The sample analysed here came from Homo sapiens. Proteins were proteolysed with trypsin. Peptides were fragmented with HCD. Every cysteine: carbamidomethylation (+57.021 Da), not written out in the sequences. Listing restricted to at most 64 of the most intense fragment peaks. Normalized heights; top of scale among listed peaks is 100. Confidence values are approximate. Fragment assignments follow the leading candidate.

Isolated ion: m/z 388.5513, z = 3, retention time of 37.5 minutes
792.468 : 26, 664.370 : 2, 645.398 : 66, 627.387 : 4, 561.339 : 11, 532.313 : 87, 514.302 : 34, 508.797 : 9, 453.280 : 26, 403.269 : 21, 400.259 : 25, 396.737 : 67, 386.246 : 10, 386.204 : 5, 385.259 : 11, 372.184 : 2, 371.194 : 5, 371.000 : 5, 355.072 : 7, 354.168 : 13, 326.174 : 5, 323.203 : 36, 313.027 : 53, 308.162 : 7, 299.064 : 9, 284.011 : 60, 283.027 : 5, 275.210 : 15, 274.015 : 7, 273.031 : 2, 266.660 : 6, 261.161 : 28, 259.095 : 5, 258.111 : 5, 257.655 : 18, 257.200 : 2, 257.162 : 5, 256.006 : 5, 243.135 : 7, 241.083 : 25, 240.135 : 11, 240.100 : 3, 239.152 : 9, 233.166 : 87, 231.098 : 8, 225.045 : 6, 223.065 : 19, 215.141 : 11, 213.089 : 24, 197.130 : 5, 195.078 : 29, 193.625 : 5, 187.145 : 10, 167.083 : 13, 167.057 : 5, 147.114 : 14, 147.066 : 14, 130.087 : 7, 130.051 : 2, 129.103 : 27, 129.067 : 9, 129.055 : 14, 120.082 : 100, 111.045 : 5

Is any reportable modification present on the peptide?
No modification to report.

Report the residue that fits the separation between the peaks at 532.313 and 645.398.
Subtraction gives 113.085, which matches the residue mass of leucine or isoleucine (L/I) (113.084).

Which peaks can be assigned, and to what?
imm F 120.082, int. LF-CO 233.166, y4 532.313, y6²⁺ 396.737, y5 645.398, y5²⁺ 323.203, y4-H2O 514.302, int. LF 261.161, y1-H2O 129.103, y7²⁺ 453.280, y6 792.468, b2-H2O 241.083, y3 403.269, y4-H2O²⁺ 257.655, y2 275.210, y1 147.114, b3-H2O 354.168, y3-H2O 385.259, int. EL-CO 215.141, y3-NH3 386.246, y8-H2O²⁺ 508.797, a2 231.098, int. EL 243.135, y1-NH3 130.087, y4²⁺ 266.660, int. EQ 258.111, int. IEQ 371.194, y3-NH3²⁺ 193.625, b2 259.095, int. EQK 386.204, int. QK 257.162, y5-H2O 627.387, int. EQ-H2O 240.100, y2-H2O 257.200

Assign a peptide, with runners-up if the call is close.
EELFIEQKK (99%)

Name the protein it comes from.
U3 small nucleolar RNA-associated protein NOL7 (NOL7, Q9UMY1), residues 102 to 110.